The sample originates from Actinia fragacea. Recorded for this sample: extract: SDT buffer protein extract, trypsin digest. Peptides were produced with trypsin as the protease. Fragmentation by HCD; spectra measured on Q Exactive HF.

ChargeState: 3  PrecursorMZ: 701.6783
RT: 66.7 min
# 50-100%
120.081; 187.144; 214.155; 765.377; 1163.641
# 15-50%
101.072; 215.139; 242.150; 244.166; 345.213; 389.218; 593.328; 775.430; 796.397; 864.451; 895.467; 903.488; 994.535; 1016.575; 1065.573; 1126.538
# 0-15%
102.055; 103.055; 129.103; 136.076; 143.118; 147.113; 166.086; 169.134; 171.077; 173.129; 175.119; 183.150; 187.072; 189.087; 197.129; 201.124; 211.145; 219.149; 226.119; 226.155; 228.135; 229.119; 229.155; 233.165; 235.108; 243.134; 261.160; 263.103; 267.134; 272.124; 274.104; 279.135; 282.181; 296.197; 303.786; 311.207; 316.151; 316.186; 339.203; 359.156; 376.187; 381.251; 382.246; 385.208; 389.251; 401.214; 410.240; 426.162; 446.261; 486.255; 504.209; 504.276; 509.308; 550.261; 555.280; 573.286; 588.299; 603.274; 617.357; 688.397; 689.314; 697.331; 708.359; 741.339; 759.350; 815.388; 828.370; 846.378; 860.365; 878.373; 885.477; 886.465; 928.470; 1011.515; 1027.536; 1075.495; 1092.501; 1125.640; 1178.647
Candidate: TITSTSGESLDFVGDFTTPK [firm, 99%]
Molecular formula: C92H143N21O35
Calculated mass: 2102.0055 Da
Error: +3.6 ppm
Intensity explained: 42%
Bonds covered: 12 of 19
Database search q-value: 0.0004
Peak annotations:
mz,ion
120.081,immonium F
765.377,y7
187.144,a2
244.166,y2
215.139,b2
864.451,y8
1126.538,y10
345.213,y3
593.328,y5
1011.515,y9
129.103,y1-H2O
1092.501,b11
197.129,b2-H2O
147.113,y1
708.359,y6
846.378,b9-H2O
376.187,internal LDF
316.186,b3
316.151,internal SLD
226.155,y2-H2O
274.104,internal SGE
385.208,b4-H2O
446.261,y4
486.255,b5-H2O
272.124,internal VGD
759.350,b8-H2O
573.286,b6-H2O
102.055,immonium E